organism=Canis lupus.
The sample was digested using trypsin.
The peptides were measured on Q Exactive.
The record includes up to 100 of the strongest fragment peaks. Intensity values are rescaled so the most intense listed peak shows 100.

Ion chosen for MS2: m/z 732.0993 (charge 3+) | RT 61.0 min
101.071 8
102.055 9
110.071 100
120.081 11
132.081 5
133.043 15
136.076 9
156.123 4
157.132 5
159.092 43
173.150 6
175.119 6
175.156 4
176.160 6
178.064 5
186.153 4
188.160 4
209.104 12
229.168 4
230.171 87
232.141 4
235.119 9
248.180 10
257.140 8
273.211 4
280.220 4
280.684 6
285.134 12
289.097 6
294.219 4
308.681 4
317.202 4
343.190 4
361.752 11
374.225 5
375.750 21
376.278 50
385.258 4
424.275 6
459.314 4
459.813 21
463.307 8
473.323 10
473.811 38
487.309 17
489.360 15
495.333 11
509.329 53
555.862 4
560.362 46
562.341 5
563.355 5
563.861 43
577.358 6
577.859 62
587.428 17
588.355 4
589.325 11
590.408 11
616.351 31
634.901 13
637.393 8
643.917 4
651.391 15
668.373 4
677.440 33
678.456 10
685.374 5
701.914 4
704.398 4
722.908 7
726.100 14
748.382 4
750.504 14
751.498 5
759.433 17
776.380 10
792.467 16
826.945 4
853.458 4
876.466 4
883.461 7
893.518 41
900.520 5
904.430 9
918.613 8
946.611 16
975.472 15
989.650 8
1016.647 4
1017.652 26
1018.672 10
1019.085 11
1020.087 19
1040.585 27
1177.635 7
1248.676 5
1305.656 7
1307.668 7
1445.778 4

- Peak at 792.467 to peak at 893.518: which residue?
  Here the gap is 101.051, a match for threonine (T) with its residue mass of 101.048.

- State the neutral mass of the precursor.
  The neutral mass is 2193.276 Da, from (m/z − 1.00728) × 3.

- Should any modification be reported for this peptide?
  Yes, the following: a TMT 6/10/11-plex tag on the N-terminus, a TMT 6/10/11-plex tag on K1 and a TMT 6/10/11-plex tag on K13.

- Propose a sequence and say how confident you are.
  #1 [+229.1629]-K[+229.1629]YPVAHFTDSTLK[+229.1629] - very strong

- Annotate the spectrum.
  110.071 imm(H); 120.081 imm(F); 136.076 imm(Y); 209.104 int AH; 230.171 whole tag; 257.140 int HF-CO; 285.134 int HF; 294.219 b1^2+; 375.750 b2^2+; 376.278 y1; 424.275 b3^2+; 473.811 b4^2+; 489.360 y2; 509.329 b5^2+; 577.859 b6^2+; 587.428 b1; 589.325 y8^2+; 590.408 y3; 651.391 b7^2+; 677.440 y4; 701.914 b8^2+; 722.908 y11^2+; 726.100 p-H2O^3+; 750.504 b2; 759.433 b9^2+; 792.467 y5; 853.458 b11^2+; 893.518 y6; 918.613 a4; 946.611 b4; 989.650 a5; 1017.652 b5; 1040.585 y7; 1177.635 y8; 1248.676 y9

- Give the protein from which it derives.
  Serpin family G member 1 (SERPING1, A0A8P0NZC4), residues 457 to 469.

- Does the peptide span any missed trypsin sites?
  1 missed: after K1.

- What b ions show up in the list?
  b1, b2, b3, b4, b5, b6, b7, b8, b9 and b11.